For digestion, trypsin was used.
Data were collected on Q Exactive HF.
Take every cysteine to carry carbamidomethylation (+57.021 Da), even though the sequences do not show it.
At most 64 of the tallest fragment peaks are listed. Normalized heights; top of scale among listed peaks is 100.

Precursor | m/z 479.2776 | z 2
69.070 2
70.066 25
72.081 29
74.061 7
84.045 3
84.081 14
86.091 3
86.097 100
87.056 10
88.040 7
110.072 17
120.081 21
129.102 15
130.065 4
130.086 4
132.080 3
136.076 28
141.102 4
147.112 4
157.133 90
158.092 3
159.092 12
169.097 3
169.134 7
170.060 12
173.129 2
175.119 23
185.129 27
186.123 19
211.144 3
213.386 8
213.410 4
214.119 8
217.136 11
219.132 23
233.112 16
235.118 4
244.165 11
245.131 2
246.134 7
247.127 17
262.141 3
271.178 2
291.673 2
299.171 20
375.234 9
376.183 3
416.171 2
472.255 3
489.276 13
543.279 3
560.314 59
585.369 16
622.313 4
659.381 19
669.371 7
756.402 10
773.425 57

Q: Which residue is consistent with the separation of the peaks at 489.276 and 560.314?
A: They sit 71.038 apart, and that matches alanine (A) (residue mass 71.037).

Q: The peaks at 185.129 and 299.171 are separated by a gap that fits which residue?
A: A residue mass of 114.043, that of asparagine (N), matches the observed gap of 114.042.

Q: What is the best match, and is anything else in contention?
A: AINVANSLR (near certain)

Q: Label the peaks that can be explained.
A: 72.081 imm(V), 86.097 imm(L/I), 87.056 imm(N), 157.133 a_2, 158.092 y_1-17, 175.119 y_1, 185.129 b_2, 186.123 internal-NV-28, 214.119 internal-NV, 271.178 a_3, 299.171 b_3, 375.234 y_3, 472.255 y_4-17, 489.276 y_4, 560.314 y_5, 659.381 y_6, 756.402 y_7-17, 773.425 y_7

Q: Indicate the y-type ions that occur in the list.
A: y1, y3, y4, y5, y6 and y7.

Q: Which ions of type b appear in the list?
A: b2 and b3.